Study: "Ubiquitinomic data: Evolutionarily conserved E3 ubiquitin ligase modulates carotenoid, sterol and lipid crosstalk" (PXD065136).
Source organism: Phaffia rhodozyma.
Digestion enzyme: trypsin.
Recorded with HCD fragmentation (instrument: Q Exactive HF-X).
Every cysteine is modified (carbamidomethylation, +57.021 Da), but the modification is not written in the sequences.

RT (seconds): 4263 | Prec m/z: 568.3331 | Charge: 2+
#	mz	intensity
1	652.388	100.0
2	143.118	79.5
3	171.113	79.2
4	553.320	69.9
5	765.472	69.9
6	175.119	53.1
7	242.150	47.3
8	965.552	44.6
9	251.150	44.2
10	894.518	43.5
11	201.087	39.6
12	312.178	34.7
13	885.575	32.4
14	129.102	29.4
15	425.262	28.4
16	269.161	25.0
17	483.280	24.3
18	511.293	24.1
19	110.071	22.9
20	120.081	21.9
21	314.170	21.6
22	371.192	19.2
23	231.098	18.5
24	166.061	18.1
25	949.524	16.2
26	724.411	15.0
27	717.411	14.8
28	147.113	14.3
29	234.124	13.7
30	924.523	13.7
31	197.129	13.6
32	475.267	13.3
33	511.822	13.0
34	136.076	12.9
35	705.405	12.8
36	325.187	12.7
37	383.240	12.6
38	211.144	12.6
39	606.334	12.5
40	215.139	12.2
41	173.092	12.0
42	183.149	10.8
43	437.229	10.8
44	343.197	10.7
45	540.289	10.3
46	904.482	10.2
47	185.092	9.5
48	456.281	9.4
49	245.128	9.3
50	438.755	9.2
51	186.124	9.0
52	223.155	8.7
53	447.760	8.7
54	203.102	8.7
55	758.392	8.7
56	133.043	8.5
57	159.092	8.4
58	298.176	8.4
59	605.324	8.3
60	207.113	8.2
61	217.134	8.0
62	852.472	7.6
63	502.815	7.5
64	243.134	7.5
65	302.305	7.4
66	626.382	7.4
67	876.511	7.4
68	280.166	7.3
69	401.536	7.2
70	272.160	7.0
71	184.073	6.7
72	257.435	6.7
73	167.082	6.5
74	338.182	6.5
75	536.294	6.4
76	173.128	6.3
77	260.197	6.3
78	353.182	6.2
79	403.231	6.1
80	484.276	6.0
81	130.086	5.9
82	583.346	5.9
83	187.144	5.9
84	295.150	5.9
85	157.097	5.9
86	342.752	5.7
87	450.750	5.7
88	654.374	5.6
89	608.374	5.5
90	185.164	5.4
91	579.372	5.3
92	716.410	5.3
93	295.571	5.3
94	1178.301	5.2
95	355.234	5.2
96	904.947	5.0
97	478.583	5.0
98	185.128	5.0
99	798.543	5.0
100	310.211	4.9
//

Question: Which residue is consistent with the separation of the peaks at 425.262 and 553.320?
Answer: The difference is 128.058, which corresponds to glutamine (Q), residue mass 128.059.

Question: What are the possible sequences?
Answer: GLAELVQLHR
Chance of being right: 99%

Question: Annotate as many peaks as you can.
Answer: 110.071 imm(H), 143.118 a(2), 171.113 b(2), 173.092 int. AE-CO, 175.119 y(1), 185.128 int. LA, 201.087 int. AE, 215.139 int. EL-CO, 223.155 int. LH-CO, 242.150 b(3), 243.134 int. EL, 251.150 int. LH, 295.150 y(2)-NH3, 312.178 y(2), 314.170 int. LAE, 343.197 a(4), 353.182 b(4)-H2O, 371.192 b(4), 383.240 y(6)++, 425.262 y(3), 438.755 y(7)-H2O++, 447.760 y(7)++, 456.281 a(5), 483.280 y(8)++, 484.276 b(5), 536.294 y(4)-NH3, 553.320 y(4), 583.346 b(6), 652.388 y(5), 765.472 y(6), 876.511 y(7)-H2O, 894.518 y(7), 965.552 y(8)

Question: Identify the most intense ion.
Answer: m/z 652.388, ion y(5), the last 5 residues (VQLHR), charge 1+.

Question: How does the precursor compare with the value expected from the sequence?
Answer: A theoretical m/z of 568.3327 puts the error at +0.6 ppm.

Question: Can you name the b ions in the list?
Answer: b2, b3, b4, b5 and b6.